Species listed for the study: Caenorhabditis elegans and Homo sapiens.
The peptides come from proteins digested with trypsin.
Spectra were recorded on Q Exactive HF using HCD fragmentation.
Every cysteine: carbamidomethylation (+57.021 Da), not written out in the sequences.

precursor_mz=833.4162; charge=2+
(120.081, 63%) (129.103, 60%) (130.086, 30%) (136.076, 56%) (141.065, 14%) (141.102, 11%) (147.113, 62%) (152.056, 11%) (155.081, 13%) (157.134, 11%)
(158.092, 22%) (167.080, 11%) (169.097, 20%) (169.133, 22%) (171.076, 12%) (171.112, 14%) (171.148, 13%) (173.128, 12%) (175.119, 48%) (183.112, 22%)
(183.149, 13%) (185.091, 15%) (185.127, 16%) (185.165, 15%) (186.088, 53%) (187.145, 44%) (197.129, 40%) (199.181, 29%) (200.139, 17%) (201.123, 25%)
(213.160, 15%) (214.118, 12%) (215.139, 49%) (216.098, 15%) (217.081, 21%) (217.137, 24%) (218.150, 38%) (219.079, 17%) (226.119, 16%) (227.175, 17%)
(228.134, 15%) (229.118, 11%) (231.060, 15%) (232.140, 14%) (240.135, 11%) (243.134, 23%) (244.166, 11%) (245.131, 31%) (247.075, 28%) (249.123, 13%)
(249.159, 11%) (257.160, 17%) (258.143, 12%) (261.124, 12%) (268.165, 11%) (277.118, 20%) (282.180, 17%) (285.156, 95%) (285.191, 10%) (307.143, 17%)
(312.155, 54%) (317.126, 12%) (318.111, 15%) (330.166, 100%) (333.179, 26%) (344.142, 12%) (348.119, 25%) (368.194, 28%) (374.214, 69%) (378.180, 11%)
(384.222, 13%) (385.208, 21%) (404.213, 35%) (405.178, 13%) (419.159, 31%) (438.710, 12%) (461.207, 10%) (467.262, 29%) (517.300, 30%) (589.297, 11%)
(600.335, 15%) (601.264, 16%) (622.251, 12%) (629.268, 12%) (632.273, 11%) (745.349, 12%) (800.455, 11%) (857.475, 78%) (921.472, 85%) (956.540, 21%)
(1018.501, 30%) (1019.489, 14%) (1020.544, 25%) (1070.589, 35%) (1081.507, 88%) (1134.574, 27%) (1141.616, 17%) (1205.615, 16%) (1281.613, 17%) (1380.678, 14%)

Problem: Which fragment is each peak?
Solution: 147.113 y1 +K, 218.150 y2 +A, 333.179 y3 +D, 404.213 y4 +A, 517.300 y5 +I, 921.472 y9, 1020.544 y10 +V, 1134.574 y11 +N, 1205.615 y12 +A, 215.139 b2 +IT, 330.166 b3 +D, 461.207 b4 +M, 745.349 b7 +ANV, 129.103 y1-H2O, 130.086 y1-NH3, 200.139 y2-H2O, 201.123 y2-NH3, 600.335 y6-CH4SO, 800.455 y8-CH4SO, 857.475 y9-CH4SO, 956.540 y10-CH4SO, 1070.589 y11-CH4SO, 1141.616 y12-CH4SO, 197.129 b2-H2O, 312.155 b3-H2O, 629.268 b6-NH3, 187.145 a2, 240.135 internal GSL-H2O, 258.143 internal GSL, 285.156 internal ANV, 317.126 internal MAN, 318.111 internal DMA, 374.214 internal LM[Oxidation]I, 405.178 internal GSLM[Oxidation], 419.159 internal TDMA

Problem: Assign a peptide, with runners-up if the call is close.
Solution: ITDMANVGSLM[Oxidation]IADAK
Confidence: confident, 99%

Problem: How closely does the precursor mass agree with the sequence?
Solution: Computed m/z 833.4129, giving +3.9 ppm error.

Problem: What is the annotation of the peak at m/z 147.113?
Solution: Identity of m/z 147.113: y1 - the last residue (K), charge 1+.